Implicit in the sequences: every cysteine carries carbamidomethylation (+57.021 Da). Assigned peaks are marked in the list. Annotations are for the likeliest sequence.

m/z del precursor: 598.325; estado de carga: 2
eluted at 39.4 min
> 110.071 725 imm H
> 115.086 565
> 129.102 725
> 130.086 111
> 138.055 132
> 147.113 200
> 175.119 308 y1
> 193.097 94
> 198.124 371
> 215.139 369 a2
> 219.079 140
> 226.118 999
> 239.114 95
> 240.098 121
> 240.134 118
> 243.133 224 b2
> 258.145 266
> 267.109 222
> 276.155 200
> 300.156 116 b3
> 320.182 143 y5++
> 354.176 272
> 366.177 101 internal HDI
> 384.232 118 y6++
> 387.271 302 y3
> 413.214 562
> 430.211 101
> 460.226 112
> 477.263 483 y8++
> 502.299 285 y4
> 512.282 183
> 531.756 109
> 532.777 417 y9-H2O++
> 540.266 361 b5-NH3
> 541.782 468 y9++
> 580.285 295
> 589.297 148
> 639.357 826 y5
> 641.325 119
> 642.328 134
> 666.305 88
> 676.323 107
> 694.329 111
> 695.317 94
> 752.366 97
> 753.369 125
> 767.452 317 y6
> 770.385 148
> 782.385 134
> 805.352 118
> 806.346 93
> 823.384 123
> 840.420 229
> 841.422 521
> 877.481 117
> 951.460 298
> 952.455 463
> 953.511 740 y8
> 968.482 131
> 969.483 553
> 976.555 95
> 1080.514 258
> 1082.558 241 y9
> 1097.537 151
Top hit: IEGEKHDIVR [99%]
Modified residues: none
Chemical formula: C51H86N16O17
Calculated mass: 1194.6357 Da
Share of listed intensity explained: 39%
Bonds covered: 8 of 9
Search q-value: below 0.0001
Protein's organism: Mus musculus
Observed mass: 1194.635 Da
Order taken from the database: I8-V9

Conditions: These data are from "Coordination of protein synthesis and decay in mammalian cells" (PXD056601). This one is from Mus musculus. Cleavage enzyme: trypsin. Acquisition details: instrument Orbitrap Exploris 480, fragmentation HCD.